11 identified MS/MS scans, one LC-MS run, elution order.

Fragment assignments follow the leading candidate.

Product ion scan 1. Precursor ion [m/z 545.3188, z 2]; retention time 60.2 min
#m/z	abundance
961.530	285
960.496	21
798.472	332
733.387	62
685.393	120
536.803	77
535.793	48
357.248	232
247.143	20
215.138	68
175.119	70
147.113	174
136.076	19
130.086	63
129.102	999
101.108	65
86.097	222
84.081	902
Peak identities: y1 at 147.113; y3 at 357.248; y6 at 685.393; y7 at 798.472; y8 at 961.530; b6 at 733.387; y1-H2O at 129.102; y1-NH3 at 130.086; a1 at 101.108; precursor-NH3^2 at 536.803; immonium K-NH3 at 84.081; immonium L/I at 86.097; immonium Y at 136.076
Proposed sequence: KYLAEQPLK
Chance of being right: 0.99
Explained intensity: 94%; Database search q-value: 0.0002; Source protein: Adenosylhomocysteinase (ahcY, A5WA09); Neutral mass: 1088.623 Da; Order not fixed by the main ion series: A4-Q6, P7-L8

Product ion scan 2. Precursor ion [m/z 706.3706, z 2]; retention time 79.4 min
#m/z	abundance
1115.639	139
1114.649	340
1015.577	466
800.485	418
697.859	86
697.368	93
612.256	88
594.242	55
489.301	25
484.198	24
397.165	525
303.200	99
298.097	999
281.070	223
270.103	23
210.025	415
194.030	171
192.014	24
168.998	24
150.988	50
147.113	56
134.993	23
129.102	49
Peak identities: y1 at 147.113; y3 at 303.200; y5 at 489.301; y8 at 800.485; y10 at 1015.577; y11 at 1114.649; b2 at 298.097; b3 at 397.165; b4 at 484.198; b5 at 612.256; y1-H2O at 129.102; b5-H2O at 594.242; a2 at 270.103; precursor-H2O^2 at 697.368; precursor-NH3^2 at 697.859
Proposed sequence: C(cam)HVSQPTLSVGVK
Chance of being right: 0.99
Explained intensity: 76%; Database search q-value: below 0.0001; Source protein: Oxidative and nitrosative stress transcriptional dual regulator (oxyR, Q88C74); Neutral mass: 1410.727 Da; Order not fixed by the main ion series: C1-H2, P6-L8, S9-V10, G11-V12

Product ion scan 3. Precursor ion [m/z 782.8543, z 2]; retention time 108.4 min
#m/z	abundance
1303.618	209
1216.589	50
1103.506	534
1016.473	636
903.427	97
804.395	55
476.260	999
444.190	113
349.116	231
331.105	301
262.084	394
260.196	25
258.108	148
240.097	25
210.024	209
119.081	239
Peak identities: y4 at 476.260; y7 at 804.395; y9 at 1016.473; y10 at 1103.506; y11 at 1216.589; y12 at 1303.618; b2 at 262.084; b3 at 349.116; b3-H2O at 331.105; b4-H2O at 444.190
Proposed sequence: TC(cam)SISPDVNDPGFR
Chance of being right: 0.90
Explained intensity: 83%; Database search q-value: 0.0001; Source protein: Methionine synthase (metH, Q88KB5); Neutral mass: 1563.694 Da; Order not fixed by the main ion series: T1-C2, P6-D7, V8-D10, P11-R14

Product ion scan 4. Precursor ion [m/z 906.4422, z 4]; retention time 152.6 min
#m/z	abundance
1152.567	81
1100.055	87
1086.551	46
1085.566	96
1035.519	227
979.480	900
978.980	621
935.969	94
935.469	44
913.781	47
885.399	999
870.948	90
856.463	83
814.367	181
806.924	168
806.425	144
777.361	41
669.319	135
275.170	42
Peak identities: y2 at 275.170; y7 at 856.463; y10 at 1085.566; y16^2 at 806.425; y17^2 at 870.948; y18^2 at 935.469; y19^2 at 978.980; y20^2 at 1035.519; b7 at 814.367; b8 at 885.399; b11 at 1152.567; b15^2 at 777.361; y16^2 isotope at 806.924; y18^2 isotope at 935.969; y19^2 isotope at 979.480
Proposed sequence: MQFQHAAAPGLGSEQLSEEGAEVAVASAPVRNDQK
Chance of being right: 0.90
Explained intensity: 92%; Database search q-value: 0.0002; Source protein: Protein translocase subunit SecA (secA, Q88N69); Neutral mass: 3621.740 Da; Order not fixed by the main ion series: M1-A7, P9-L11, G12-Q15, G20-V25, A26-A28, P29-D33, Q34-K35

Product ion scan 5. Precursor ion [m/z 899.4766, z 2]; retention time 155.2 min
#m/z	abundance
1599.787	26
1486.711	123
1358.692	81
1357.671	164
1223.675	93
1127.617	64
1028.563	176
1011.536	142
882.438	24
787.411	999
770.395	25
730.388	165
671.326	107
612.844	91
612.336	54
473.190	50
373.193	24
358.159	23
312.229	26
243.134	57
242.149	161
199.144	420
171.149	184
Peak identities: y6 at 730.388; y7 at 787.411; y9 at 1028.563; y10 at 1127.617; y12 at 1357.671; y13 at 1486.711; y14 at 1599.787; b2 at 199.144; b3 at 312.229; b6 at 671.326; b7 at 770.395; b9 at 1011.536; a2 at 171.149; int. QI at 242.149; int. IE at 243.134; int. IED at 358.159; int. C(cam)VI at 373.193; int. IEDD at 473.190
Proposed sequence: VVIEDDVQIGPNC(cam)VIK
Chance of being right: 0.90
Explained intensity: 90%; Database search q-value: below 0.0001; Source protein: Bifunctional protein GlmU (glmU, Q88BX6); Neutral mass: 1796.939 Da; Order not fixed by the main ion series: Q8-I9, P11-K16

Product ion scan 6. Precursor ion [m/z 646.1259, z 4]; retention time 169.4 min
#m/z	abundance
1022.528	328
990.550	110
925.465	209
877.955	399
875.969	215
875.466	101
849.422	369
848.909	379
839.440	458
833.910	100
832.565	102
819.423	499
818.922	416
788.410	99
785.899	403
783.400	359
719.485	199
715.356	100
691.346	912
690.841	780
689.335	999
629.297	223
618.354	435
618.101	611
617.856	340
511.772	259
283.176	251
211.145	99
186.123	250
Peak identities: y5 at 689.335; y6 at 788.410; y7 at 925.465; y11^2 at 690.841; y13^2 at 783.400; y14^2 at 818.922; y15^2 at 875.466; y22^4 at 617.856; b2 at 211.145; b7 at 719.485; b8 at 832.565; int. PGK at 283.176; y11^2 isotope at 691.346; y14^2 isotope at 819.423
Proposed sequence: LPGKPLLLIAGKPMVQHVWEQAR
Chance of being right: 0.90
Explained intensity: 54%; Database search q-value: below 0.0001; Source protein: 3-deoxy-manno-octulosonate cytidylyltransferase (kdsB, Q88LM7); Neutral mass: 2580.474 Da; Order not fixed by the main ion series: G3-L7, G11-K12, P13-Q16, W19-R23

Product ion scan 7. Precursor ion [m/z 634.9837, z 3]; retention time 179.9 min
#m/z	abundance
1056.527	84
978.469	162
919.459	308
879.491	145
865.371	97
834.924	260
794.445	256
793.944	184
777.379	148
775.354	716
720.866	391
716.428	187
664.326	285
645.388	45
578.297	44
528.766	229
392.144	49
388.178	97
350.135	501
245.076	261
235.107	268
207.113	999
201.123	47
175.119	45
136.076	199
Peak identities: y1 at 175.119; y8 at 919.459; y9 at 1056.527; y9^2 at 528.766; y10^2 at 578.297; y12^2 at 664.326; y13^2 at 720.866; y15^2 at 834.924; b2 at 235.107; b3 at 350.135; a2 at 207.113
Proposed sequence: SFDIIGDVHGC(cam)ALTLER
Chance of being right: 0.99
Explained intensity: 57%; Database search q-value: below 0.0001; Source protein: Calcineurin-like phosphoesterase domain-containing protein (PP_2013, Q88LC2); Neutral mass: 1901.929 Da; Order not fixed by the main ion series: S1-F2, G6-D7, G10-E16

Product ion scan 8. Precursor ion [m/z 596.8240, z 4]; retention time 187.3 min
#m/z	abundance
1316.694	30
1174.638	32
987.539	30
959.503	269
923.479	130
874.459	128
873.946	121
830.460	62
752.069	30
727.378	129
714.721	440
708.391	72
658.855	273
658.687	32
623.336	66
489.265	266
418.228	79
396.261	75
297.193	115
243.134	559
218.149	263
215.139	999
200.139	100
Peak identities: y2 at 218.149; y4 at 418.228; y5 at 489.265; y8 at 830.460; y9 at 959.503; y11 at 1174.638; y12^2 at 623.336; y13 at 1316.694; y13^2 at 658.855; y14^2 at 708.391; y17^2 at 873.946; y18^2 at 923.479; y19^2 at 987.539; y19^3 at 658.687; y21^3 at 714.721; b2 at 243.134; y2-H2O at 200.139; a2 at 215.139; int. PAK at 297.193; int. PAKV at 396.261
Proposed sequence: IEPAKVEAMVAASKEDLLAAEAK
Chance of being right: 0.99
Explained intensity: 93%; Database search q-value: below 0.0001; Source protein: Methionine--tRNA ligase (metG, Q88NV7); Neutral mass: 2383.267 Da; Order not fixed by the main ion series: I1-E2, P3-A4, E7-M9, S13-K14, D16-L18, A20-E21, A22-K23

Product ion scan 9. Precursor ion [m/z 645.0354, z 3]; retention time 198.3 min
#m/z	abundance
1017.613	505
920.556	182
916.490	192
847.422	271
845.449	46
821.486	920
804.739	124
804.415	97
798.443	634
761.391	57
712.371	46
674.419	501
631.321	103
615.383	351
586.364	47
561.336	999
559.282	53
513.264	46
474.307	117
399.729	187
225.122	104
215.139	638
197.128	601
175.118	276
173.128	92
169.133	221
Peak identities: y1 at 175.118; y4 at 474.307; y5 at 561.336; y6 at 674.419; y7 at 821.486; y8 at 920.556; y9 at 1017.613; b8 at 845.449; b9 at 916.490; int. PV-CO at 169.133; int. PV at 197.128
Proposed sequence: AKLSTMVNAPVFISSIVR
Chance of being right: 0.90
Explained intensity: 62%; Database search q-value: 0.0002; Source protein: Endolytic peptidoglycan transglycosylase RlpA (rlpA, Q88DM1); Neutral mass: 1932.084 Da; Order not fixed by the main ion series: A1-N8, S15-V17

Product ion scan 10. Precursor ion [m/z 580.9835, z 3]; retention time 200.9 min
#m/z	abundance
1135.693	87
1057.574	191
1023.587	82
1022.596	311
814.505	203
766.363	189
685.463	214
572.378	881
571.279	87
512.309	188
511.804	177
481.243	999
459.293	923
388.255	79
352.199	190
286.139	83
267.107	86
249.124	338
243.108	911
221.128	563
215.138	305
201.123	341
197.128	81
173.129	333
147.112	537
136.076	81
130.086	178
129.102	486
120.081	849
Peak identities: y1 at 147.112; y3 at 388.255; y4 at 459.293; y5 at 572.378; y6 at 685.463; y7 at 814.505; y10 at 1057.574; b3 at 286.139; b6 at 571.279; y1-H2O at 129.102; y1-NH3 at 130.086
Proposed sequence: GDLGVEIGDAELIAIQK
Chance of being right: 0.99
Explained intensity: 39%; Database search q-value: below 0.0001; Source protein: Pyruvate kinase (pykA, Q88N54); Neutral mass: 1739.929 Da; Order not fixed by the main ion series: G1-L3, G4-E6, G8-A10, I15-Q16

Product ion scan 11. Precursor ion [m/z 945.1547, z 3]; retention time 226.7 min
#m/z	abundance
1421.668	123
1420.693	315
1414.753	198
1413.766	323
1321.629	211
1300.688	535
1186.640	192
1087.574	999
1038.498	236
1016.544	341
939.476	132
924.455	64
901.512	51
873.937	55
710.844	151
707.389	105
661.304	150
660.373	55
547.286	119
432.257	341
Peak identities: y3 at 432.257; y4 at 547.286; y5 at 660.373; y7 at 901.512; y8 at 1016.544; y9 at 1087.574; y10 at 1186.640; y11 at 1300.688; y12 at 1413.766; y12^2 at 707.389; b8 at 924.455; b10 at 1038.498; b13 at 1321.629; b13^2 at 661.304; b14 at 1420.693; b14^2 at 710.844; b17^2 at 873.937; precursor-NH3^3 at 939.476
Proposed sequence: YRFDLGTAGGPEGVLNVADQLIDKER
Chance of being right: 0.90
Explained intensity: 93%; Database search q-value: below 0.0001; Source protein: Thiol:disulfide interchange protein (dsbA, Q88RK2); Neutral mass: 2832.442 Da; Order not fixed by the main ion series: Y1-A8, P11-G13, Q20-L21, K24-R26

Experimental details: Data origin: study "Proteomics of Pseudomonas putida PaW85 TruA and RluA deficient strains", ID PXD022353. The biological source of the sample is Pseudomonas putida KT2440. Sample conditions: strain: PaW85 (KT2440 isogenic); material: whole cells; genotype: wild type; medium: M9 glucose + casamino acids; time: mid-log phase. Digestion protease: trypsin. Spectra were acquired on LTQ Orbitrap XL.